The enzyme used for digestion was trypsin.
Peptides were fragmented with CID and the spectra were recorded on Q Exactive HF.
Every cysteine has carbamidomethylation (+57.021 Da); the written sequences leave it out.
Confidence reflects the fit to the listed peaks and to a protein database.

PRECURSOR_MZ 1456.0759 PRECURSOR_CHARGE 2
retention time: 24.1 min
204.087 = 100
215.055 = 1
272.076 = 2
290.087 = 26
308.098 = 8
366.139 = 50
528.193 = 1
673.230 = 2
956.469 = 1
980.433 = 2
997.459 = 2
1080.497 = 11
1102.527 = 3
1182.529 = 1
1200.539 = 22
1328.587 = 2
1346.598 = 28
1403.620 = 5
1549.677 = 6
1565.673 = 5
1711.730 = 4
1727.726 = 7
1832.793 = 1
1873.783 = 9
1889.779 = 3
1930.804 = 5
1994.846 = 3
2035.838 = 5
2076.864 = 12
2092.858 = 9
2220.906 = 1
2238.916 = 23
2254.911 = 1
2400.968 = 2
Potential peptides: not identified